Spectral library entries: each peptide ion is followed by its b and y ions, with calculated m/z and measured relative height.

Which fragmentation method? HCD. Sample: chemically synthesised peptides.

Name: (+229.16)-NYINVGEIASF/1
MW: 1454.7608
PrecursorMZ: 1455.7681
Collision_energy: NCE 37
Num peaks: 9
166.086 1 y(1)
344.213 85 b(1)
507.276 100 b(2)
620.361 48 b(3)
734.403 80 b(4)
833.472 14 b(5)
890.493 13 b(6)
1019.536 15 b(7)
1132.620 2 b(8)

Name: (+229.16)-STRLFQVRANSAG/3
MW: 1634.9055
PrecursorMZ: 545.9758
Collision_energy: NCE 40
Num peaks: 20
147.076 56 y(2)
234.108 13 y(3)
287.679 95 b(3)++
317.202 24 b(1)
344.221 5 b(4)++
417.755 25 b(5)++
418.250 42 b(2)
481.785 100 b(6)++
531.319 89 b(7)++
574.351 5 b(3)
575.290 25 y(6)
609.369 7 b(8)++
644.888 16 b(9)++
660.363 15 y(12)++
674.358 44 y(7)
701.909 11 b(10)++
745.425 9 b(11)++
802.417 47 y(8)
949.485 42 y(9)
1062.569 35 y(10)

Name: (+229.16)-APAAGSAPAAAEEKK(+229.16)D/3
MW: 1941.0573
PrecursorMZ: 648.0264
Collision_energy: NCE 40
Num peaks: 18
301.207 47 b(1)
469.297 47 b(3)
474.764 9 y(6)++
491.303 15 y(2)
510.282 10 y(7)++
540.334 34 b(4)
594.327 18 y(9)++
597.356 39 b(5)
619.398 28 y(3)
684.388 69 b(6)
748.440 28 y(4)
755.425 100 b(7)
877.483 25 y(5)
923.515 12 b(9)
948.520 27 y(6)
1019.557 21 y(7)
1090.594 11 y(8)
1187.647 22 y(9)

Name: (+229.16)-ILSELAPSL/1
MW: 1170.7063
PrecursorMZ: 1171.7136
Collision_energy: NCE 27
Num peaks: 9
316.187 3 y(3)
343.254 5 b(1)
456.338 7 b(2)
543.370 4 b(3)
672.413 18 b(4)
785.497 37 b(5)
856.534 100 b(6)
953.587 1 b(7)
1040.619 3 b(8)

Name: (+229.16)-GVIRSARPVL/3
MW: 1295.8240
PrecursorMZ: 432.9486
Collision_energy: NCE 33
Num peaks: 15
132.102 30 y(1)
231.170 5 y(2)
287.192 9 b(1)
328.223 55 y(3)
371.742 9 b(5)++
386.260 100 b(2)
399.751 5 y(7)++
407.261 16 b(6)++
456.293 5 y(8)++
484.324 7 y(4)
485.311 14 b(7)++
499.344 25 b(3)
505.827 5 y(9)++
555.361 16 y(5)
642.393 43 y(6)

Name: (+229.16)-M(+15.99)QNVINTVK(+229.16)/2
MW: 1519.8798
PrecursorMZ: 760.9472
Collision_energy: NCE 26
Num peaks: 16
376.276 100 y(1)
377.206 25 b(1)
475.344 25 y(2)
505.264 17 b(2)
576.392 25 y(3)
619.307 17 b(3)
690.435 42 y(4)
718.376 33 b(4)
803.519 42 y(5)
831.460 25 b(5)
902.587 17 y(6)
945.503 8 b(6)
1016.630 25 y(7)
1046.550 8 b(7)
1144.689 33 y(8)
1145.619 42 b(8)

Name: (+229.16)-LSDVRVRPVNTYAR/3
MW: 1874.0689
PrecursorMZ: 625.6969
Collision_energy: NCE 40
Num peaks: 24
175.119 63 y(1)
246.156 4 y(2)
343.254 13 b(1)
400.745 4 b(5)++
409.219 4 y(3)
410.719 2 y(7)++
430.286 9 b(2)
450.279 1 b(6)++
510.267 4 y(4)
528.330 4 b(7)++
538.304 5 y(9)++
545.313 100 b(3)
616.355 3 y(10)++
624.310 7 y(5)
644.382 9 b(4)
665.889 41 y(11)++
683.412 2 b(10)++
723.378 6 y(6)
733.936 2 b(11)++
766.918 3 y(13)++
815.467 7 b(12)++
820.431 44 y(7)
850.986 27 b(13)++
899.551 3 b(6)

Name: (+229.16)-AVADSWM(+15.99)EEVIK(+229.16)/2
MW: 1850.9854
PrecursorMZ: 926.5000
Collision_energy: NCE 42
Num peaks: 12
301.207 100 b(1)
376.276 79 y(1)
400.276 59 b(2)
471.313 29 b(3)
489.360 41 y(2)
586.340 100 b(4)
588.428 24 y(3)
673.372 37 b(5)
717.471 12 y(4)
846.513 8 y(5)
859.451 15 b(6)
1264.572 1 b(9)

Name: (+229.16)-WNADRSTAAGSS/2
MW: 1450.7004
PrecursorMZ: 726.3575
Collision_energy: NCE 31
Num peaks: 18
193.082 14 y(2)
321.140 5 y(4)
392.178 5 y(5)
416.250 31 b(1)
480.248 11 b(6)++
530.292 14 b(2)
530.772 15 b(7)++
566.291 32 b(8)++
601.330 13 b(3)
601.809 50 b(9)++
630.320 40 b(10)++
673.836 86 b(11)++
716.357 98 b(4)
736.358 100 y(8)
851.385 9 y(9)
922.422 12 y(10)
1036.465 40 y(11)
1131.574 4 b(8)